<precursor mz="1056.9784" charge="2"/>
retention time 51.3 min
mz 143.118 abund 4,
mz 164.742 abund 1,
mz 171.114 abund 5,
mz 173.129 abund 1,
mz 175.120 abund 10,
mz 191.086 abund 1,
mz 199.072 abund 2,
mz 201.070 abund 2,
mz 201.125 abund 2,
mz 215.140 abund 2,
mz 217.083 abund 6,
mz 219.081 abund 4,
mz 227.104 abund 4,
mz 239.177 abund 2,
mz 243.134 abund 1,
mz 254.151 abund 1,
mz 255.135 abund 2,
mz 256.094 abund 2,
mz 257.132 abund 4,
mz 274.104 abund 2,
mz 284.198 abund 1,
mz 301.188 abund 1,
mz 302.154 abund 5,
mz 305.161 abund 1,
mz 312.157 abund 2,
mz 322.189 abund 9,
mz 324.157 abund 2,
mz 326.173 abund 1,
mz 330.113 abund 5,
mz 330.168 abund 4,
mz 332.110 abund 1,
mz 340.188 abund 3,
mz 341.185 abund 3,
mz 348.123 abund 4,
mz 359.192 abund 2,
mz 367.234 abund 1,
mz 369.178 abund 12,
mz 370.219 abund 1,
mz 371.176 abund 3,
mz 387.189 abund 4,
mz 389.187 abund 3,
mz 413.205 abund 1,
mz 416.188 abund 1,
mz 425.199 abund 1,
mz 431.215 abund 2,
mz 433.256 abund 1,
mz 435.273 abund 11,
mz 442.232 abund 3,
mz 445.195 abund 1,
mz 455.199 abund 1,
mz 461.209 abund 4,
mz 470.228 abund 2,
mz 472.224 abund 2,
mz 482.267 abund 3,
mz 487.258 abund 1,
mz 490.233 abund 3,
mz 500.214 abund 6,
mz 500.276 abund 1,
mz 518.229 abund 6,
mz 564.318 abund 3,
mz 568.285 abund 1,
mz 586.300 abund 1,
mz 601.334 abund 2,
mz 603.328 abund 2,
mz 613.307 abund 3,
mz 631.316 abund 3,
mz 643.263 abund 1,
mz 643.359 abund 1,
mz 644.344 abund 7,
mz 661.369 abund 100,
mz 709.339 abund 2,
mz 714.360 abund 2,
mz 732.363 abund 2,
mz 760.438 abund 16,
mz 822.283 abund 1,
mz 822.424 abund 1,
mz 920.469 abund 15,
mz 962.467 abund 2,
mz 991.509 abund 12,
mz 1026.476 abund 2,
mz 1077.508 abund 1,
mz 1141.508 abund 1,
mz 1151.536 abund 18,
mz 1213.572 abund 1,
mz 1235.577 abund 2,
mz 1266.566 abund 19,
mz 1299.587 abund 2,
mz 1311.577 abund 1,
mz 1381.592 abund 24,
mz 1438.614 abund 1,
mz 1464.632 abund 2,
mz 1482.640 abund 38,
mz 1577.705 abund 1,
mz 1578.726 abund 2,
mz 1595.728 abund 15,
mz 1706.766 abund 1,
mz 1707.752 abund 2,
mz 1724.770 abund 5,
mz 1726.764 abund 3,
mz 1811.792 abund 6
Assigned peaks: 143.12 [a2], 171.11 [b2], 175.12 [y1], 191.09 [int. MS-CO], 199.07 [int. SE-H2O], 201.07 [int. MS-H2O], 215.14 [int. LT], 217.08 [int. SE], 219.08 [int. MS], 227.10 [int. PE], 243.13 [int. EL], 302.15 [b3], 305.16 [y2-NH3], 312.16 [int. SEL-H2O], 322.19 [y2], 326.17 [int. VPE], 330.11 [int. MSE-H2O], 330.17 [int. SEL], 332.11 [int. TDD], 340.19 [int. PEL], 348.12 [int. MSE], 371.18 [b4-H2O], 389.19 [b4], 431.22 [int. SELT], 435.27 [y3], 445.20 [int. LTDD], 461.21 [int. LMSE], 487.26 [int. PELF], 490.23 [a5], 500.21 [b5-H2O], 518.23 [b5], 564.32 [y4], 613.31 [b6-H2O], 631.32 [b6], 643.36 [y5-H2O], 644.34 [y5-NH3], 661.37 [y5], 732.36 [b7], 760.44 [y6], 920.47 [y7], 991.51 [y8], 1151.54 [y9], 1266.57 [y10], 1381.59 [y11], 1464.63 [y12-H2O], 1482.64 [y12], 1577.71 [y13-H2O], 1595.73 [y13], 1706.77 [y14-H2O], 1707.75 [y14-NH3], 1724.77 [y14], 1811.79 [y15]
First choice: GLMSELTDDC[Carbamidomethyl]AC[Carbamidomethyl]VPELFR
P(correct): 0.99
Close rivals: none
Calculated monoisotopic mass: 2111.9326 Da
Explained intensity: 81%
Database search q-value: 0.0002
Protein match: Gamma-crystallin A (CRYGA, P11844)
Position in protein: 100-117
Taxon: Homo sapiens

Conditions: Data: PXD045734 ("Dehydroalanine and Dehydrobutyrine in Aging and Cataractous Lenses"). In terms of species, the sample is from Homo sapiens. Experimental condition: material: lens fiber cells; extract: urea-insoluble fraction; lens region: inner nucleus. The proteins were cleaved with trypsin. Instrument = Q Exactive; fragmentation = HCD.